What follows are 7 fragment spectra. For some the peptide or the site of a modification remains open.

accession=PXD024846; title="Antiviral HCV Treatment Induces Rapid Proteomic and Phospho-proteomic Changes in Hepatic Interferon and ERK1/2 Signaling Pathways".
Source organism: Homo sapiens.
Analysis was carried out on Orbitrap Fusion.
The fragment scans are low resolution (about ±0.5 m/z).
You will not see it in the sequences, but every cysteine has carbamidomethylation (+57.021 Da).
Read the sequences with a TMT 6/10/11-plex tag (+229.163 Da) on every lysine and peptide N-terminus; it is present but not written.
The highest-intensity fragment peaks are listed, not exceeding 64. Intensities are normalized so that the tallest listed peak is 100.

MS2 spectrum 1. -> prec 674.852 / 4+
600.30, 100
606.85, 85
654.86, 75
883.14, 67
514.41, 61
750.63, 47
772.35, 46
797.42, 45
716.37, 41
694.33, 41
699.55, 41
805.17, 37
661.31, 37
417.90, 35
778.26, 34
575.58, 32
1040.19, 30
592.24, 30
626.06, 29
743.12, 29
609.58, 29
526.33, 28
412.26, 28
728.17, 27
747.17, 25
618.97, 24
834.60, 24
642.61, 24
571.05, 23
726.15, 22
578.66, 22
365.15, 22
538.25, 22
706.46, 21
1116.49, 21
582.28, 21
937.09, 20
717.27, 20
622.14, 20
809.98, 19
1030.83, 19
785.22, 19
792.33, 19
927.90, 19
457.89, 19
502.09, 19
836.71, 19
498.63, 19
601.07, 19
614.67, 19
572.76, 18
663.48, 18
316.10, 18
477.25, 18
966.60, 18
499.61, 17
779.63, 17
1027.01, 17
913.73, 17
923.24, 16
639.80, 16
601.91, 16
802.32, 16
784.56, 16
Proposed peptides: unidentified

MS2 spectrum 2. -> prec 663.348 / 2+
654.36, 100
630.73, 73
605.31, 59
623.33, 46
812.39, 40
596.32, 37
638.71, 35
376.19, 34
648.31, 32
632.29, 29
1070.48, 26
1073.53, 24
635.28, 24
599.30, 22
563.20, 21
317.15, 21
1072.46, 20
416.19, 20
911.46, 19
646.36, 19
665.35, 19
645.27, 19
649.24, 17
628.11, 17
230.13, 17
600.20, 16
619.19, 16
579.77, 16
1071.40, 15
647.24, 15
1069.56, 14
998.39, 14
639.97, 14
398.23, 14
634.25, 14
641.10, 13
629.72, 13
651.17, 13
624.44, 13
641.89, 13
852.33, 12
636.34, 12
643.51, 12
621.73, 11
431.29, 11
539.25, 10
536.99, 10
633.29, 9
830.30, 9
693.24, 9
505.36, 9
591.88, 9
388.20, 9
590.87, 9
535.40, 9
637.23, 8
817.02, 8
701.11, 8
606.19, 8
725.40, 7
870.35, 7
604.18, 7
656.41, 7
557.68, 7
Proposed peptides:
#1 SVFS(+79.97)GYK (prob. 99%)
Matched peaks: {"376.19": "y1 +K", "539.25": "y2 +Y", "596.32": "y3 +G", "505.36": "y6^2 +VFS(+79.97)", "317.15": "b1 +S", "416.19": "b2 +V", "563.20": "b3 +F", "665.35": "y4-H3PO4", "812.39": "y5-H3PO4", "911.46": "y6-H3PO4", "398.23": "b2-H2O", "632.29": "b4-H3PO4", "852.33": "b6-H3PO4", "388.20": "a2", "654.36": "prec-H2O^2", "633.29": "b4-H3PO4 iso1"}

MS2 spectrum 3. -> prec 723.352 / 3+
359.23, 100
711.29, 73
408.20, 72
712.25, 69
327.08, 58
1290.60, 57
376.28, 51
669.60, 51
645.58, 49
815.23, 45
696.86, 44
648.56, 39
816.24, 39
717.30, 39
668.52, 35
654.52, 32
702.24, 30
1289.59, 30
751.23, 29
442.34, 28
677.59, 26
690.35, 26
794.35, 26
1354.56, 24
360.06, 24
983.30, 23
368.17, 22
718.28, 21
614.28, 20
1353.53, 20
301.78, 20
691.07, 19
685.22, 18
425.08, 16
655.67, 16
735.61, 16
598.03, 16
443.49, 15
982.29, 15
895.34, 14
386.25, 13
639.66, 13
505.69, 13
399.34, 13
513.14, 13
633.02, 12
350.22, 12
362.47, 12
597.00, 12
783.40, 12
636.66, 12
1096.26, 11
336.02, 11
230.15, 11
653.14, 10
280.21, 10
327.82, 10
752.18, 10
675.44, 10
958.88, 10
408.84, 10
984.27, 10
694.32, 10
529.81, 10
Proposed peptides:
#1 DMEQELAHAVNASS(+79.97)K (prob. 50%)
#2 DMEQELAHAVNAS(+79.97)SK (prob. 45%)
Matched peaks for the leading candidate: {"376.28": "y1 +K", "815.23": "y5", "408.20": "y5^2", "1353.53": "b10", "677.59": "b10^2", "669.60": "y11-H3PO4^2", "668.52": "b10-H2O^2", "359.23": "y5-H3PO4^2 or y1-NH3", "691.07": "prec-H3PO4^3"}

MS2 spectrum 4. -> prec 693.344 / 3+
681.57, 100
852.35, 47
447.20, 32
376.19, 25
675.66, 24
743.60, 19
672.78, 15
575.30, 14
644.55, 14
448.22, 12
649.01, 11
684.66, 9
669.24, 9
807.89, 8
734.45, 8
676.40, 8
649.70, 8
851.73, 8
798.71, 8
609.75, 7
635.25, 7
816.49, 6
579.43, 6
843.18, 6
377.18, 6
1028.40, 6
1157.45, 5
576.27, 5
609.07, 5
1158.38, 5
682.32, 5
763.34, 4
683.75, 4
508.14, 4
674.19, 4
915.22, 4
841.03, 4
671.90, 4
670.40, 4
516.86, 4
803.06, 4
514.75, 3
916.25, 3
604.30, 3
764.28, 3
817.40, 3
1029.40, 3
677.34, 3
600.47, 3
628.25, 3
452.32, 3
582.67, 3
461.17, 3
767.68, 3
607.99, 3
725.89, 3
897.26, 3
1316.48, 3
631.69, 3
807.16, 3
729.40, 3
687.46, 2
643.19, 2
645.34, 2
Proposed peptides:
#1 SASS(+79.97)SWLEGTSTQAK (prob. 35%)
#2 SAS(+79.97)SSWLEGTSTQAK (prob. 35%)
#3 SASSS(+79.97)WLEGTSTQAK (prob. 15%)
#4 S(+79.97)ASSSWLEGTSTQAK (prob. 10%)
Matched peaks for the leading candidate: {"376.19": "y1 +K", "447.20": "y2 +A", "575.30": "y3 +Q", "676.40": "y4 +T", "763.34": "y5 +S", "461.17": "y7^2 +GT", "675.66": "y10^2 +WLE", "729.40": "b5", "915.22": "b6 +W", "1028.40": "b7 +L", "514.75": "b7^2", "1157.45": "b8 +E", "816.49": "b13^2", "852.35": "b14^2 +A", "897.26": "b6-H2O", "743.60": "b12-H2O^2", "649.70": "b10-H2O^2 or b10-NH3^2", "377.18": "y1 iso1", "448.22": "y2 iso1", "576.27": "y3 iso1", "677.34": "y4 iso1", "1029.40": "b7 iso1", "1158.38": "b8 iso1"}

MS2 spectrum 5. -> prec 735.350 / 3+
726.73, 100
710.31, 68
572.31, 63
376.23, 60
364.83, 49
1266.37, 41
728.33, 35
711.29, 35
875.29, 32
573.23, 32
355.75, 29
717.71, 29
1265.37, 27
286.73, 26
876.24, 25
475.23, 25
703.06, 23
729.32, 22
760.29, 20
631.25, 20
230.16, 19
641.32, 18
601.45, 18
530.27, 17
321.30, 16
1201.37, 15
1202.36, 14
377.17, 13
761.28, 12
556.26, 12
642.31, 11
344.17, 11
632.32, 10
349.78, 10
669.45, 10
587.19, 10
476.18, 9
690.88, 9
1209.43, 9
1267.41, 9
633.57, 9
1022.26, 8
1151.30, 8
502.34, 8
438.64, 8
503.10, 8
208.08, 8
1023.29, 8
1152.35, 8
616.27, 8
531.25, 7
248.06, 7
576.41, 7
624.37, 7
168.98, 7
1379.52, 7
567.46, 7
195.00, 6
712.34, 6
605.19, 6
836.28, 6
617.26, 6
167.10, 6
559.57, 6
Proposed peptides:
#1 NWTEDM(+15.99)EGGISS(+79.97)PVK (prob. 95%)
Matched peaks: {"376.23": "y1 +K", "475.23": "y2 +V", "572.31": "y3 +P", "286.73": "y3^2", "344.17": "b1 +N", "530.27": "b2 +W", "631.25": "b3 +T", "760.29": "b4 +E", "875.29": "b5 +D", "1022.26": "b6 +M(+15.99)", "1151.30": "b7 +E", "576.41": "b7^2", "605.19": "b8^2 +G", "1265.37": "b9 +G", "633.57": "b9^2", "641.32": "y4-H3PO4", "321.30": "y4-H3PO4^2", "728.33": "y5-H3PO4", "364.83": "y5-H3PO4^2", "616.27": "y10-H3PO4^2", "624.37": "b9-H2O^2", "377.17": "y1 iso1", "476.18": "y2 iso1", "531.25": "b2 iso1", "573.23": "y3 iso1", "632.32": "b3 iso1", "729.32": "y5-H3PO4 iso1", "761.28": "b4 iso1", "1152.35": "b7 iso1"}

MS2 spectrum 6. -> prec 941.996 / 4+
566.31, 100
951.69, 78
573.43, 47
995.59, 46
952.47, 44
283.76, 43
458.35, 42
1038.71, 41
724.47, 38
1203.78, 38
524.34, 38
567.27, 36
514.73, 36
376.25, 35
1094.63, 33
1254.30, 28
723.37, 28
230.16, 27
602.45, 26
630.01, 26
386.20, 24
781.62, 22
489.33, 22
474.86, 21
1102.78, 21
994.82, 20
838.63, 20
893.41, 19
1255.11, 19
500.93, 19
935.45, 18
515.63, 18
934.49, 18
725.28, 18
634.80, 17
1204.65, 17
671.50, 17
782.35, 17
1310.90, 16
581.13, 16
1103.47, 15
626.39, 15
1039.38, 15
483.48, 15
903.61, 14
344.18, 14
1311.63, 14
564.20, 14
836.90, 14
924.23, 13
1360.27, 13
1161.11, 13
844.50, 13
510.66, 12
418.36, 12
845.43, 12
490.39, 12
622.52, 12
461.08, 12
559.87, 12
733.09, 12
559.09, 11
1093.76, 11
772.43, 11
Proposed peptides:
#1 RPT(+79.97)PATLVLTSDQSSPEIDEDRIPNPHLK (prob. 85%)
#2 RPTPAT(+79.97)LVLTSDQSSPEIDEDRIPNPHLK (prob. 15%)
Matched peaks for the leading candidate: {"376.25": "y1 +K", "489.33": "y2 +L", "626.39": "y3 +H", "723.37": "y4 +P", "934.49": "y6 +PN", "602.45": "y8^2 +RI", "838.63": "y12^2", "951.69": "y14^2 +PE", "634.80": "y14^3", "1038.71": "y16^2 +SS", "1102.78": "y17^2 +Q", "1254.30": "y20^2 +TSD", "386.20": "b1 +R", "483.48": "b2 +P", "573.43": "b8^2", "630.01": "b9^2 +L", "781.62": "b12^2 +TSD", "566.31": "b3-H3PO4", "283.76": "b3-H3PO4^2", "418.36": "b6-H3PO4^2", "474.86": "b7-H3PO4^2", "581.13": "b9-H3PO4^2", "1203.78": "y8 or y19^2", "1310.90": "y21^2 or b22-H3PO4^2", "567.27": "b3-H3PO4 iso1"}

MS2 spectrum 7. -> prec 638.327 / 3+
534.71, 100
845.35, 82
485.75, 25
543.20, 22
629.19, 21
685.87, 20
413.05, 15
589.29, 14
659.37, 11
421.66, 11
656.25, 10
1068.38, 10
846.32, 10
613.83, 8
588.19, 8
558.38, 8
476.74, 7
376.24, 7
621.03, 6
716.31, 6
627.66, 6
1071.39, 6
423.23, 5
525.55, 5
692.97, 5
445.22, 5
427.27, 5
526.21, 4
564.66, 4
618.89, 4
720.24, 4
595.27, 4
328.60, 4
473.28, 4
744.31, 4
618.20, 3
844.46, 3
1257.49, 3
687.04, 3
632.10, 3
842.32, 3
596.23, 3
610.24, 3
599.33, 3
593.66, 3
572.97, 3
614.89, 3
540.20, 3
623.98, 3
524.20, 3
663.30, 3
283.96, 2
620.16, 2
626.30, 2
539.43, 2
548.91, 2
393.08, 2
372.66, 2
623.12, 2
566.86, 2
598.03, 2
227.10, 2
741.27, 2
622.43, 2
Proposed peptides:
#1 TSGLAGEPEGELS(+79.97)K (prob. 99%)
Matched peaks: {"376.24": "y1 +K", "543.20": "y2 +S(+79.97)", "656.25": "y3 +L", "328.60": "y3^2", "393.08": "y4^2 +E", "842.32": "y5 +G", "421.66": "y5^2", "1068.38": "y7 +PE", "534.71": "y7^2", "599.33": "y8^2 +E", "627.66": "y9^2 +G", "663.30": "y10^2 +A", "588.19": "b4", "659.37": "b5 +A", "716.31": "b6 +G", "845.35": "b7 +E", "423.23": "b7^2", "1071.39": "b9 +PE", "564.66": "b10^2 +G", "1257.49": "b11 +E", "629.19": "b11^2", "685.87": "b12^2 +L", "445.22": "y2-H3PO4", "558.38": "y3-H3PO4", "744.31": "y5-H3PO4", "372.66": "y5-H3PO4^2", "485.75": "y7-H3PO4^2", "846.32": "b7 iso1"}